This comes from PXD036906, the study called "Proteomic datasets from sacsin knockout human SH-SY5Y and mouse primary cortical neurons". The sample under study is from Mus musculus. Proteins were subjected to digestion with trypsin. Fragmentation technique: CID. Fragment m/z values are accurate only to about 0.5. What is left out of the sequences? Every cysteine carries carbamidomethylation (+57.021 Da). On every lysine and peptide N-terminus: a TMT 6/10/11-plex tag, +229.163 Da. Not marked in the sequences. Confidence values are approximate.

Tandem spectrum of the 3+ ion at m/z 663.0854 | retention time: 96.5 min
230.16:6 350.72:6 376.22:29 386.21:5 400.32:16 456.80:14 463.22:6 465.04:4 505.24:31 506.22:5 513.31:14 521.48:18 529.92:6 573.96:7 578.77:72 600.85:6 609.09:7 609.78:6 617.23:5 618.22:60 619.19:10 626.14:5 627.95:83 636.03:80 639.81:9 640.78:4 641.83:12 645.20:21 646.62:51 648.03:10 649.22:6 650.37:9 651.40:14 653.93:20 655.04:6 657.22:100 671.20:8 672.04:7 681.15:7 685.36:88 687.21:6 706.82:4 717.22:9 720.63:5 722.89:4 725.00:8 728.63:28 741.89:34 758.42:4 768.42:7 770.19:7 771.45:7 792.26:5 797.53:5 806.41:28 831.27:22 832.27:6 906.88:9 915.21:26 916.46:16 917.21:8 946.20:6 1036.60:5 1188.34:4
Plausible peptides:
1. KLVLEDNVLEK: secure
Mods: only the fixed ones; Chemical formula: C82[13C]12H162N17[15N]3O25; Calculated mass: 1986.2334 Da; Explained intensity: 55%; Bond coverage: 8 of 10; Taxon: Mus musculus; Residues the ladder does not order: K1-V3
Peaks accounted for: y1 376.22; y2 505.24; y3 618.22; y4 717.22; y5 831.27; b3++ 400.32; b4++ 456.80; b5++ 521.48; b6++ 578.77; b7++ 636.03; b8++ 685.36; b9++ 741.89; b10++ 806.41; a3 771.45; prec-H2O+++ 657.22; y2 13C 506.22; y3 13C 619.19; y5 13C 832.27